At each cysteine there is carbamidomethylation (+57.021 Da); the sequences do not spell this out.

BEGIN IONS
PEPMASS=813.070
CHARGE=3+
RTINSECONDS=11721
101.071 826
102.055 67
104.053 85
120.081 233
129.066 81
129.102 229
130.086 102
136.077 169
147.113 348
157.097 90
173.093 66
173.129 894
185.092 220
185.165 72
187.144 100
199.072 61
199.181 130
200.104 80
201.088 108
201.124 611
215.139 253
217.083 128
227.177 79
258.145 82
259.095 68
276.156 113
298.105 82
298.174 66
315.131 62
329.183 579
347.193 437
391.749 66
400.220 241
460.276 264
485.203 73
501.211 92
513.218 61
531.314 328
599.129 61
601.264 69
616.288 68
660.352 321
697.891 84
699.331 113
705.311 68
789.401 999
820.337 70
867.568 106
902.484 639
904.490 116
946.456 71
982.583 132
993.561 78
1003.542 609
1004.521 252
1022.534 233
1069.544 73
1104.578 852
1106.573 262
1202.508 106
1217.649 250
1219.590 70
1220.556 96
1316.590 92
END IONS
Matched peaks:
101.07 → imm Q
102.06 → imm E
129.10 → y1-H2O
130.09 → y1-NH3
147.11 → y1
173.09 → int. TA
173.13 → a2
187.14 → int. LT-CO
199.07 → int. DT-H2O
200.10 → int. QA
201.09 → int. EA
201.12 → b2
215.14 → int. LT
217.08 → int. DT
258.15 → y2-H2O
259.10 → int. EE
276.16 → y2
315.13 → int. QAD
329.18 → b3
347.19 → y3
400.22 → b4
460.28 → y4
531.31 → y5
616.29 → b6
660.35 → y6
699.33 → b7-H2O
789.40 → y7
902.48 → y8
1003.54 → y9
1104.58 → y10
1202.51 → b12-NH3
Putative peptide: SLQADTTNTDTALTTLEEALAEK with an M+1 precursor - low, 50% or SLQADTTN(deam)TDTALTTLEEALAEK - low, 40%
The 1 Da shift has two readings: isotope or deamidation.
Protein match: ELKS/Rab6-interacting/CAST family member 1 (ERC1, Q8IUD2) | Neutral mass: 2436.188 Da (M+1 peak)

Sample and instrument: The sample comes from Homo sapiens. Experimental condition: strain: MCF7; material: cell line. Proteins were digested with trypsin. The fragmentation method was HCD.